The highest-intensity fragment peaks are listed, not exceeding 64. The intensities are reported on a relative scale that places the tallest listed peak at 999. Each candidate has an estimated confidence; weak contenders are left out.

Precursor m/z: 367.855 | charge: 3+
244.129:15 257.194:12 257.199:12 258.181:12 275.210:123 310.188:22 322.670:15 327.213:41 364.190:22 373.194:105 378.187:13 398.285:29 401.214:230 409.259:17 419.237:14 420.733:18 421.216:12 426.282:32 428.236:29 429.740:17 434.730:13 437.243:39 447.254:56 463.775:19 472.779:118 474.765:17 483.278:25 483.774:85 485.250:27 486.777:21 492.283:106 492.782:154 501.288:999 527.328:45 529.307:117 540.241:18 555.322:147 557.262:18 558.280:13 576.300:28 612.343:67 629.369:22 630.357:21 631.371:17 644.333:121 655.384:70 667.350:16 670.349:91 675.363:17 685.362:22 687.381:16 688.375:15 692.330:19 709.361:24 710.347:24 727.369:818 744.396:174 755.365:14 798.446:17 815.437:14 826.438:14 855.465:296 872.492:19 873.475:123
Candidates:
#1 DQLTDKPER [confident, 99%]
Mods: none | Formula: C45H76N14O18 | Theoretical neutral mass: 1100.5462 Da | Intensity explained: 30%
Interpreted peaks:
- 401.214: y3
- 529.307: y4
- 644.333: y5
- 322.670: y5++
- 373.194: y6++
- 429.740: y7++
- 727.369: y6-H2O
- 364.190: y6-H2O++
- 420.733: y7-H2O++
- 485.250: y8-NH3++
Probably mixed in: VGIRVEGDKK (3+, m/z 367.55): b4 426.282, y4 447.254, y5 576.300, y6 675.363, b8 826.438

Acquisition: The specimen is from Flavobacterium sp. F52. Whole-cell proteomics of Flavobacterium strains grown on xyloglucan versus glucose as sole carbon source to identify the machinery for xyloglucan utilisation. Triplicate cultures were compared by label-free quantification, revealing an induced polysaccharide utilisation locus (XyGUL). Cultures harvested at mid-late growth, lysed by boiling in LDS buffer, single SDS-PAGE gel band excised, reduced/alkylated, trypsin digested; nanoLC-ESI-MS/MS on Orbitrap Fusion, 60 min gradient, 25 cm column; MaxQuant LFQ. Sample conditions: strain: DSM2064 (UW101); material: whole cells; medium: minimal A medium with glucose. Protease: trypsin. Instrument for these spectra: Orbitrap Fusion.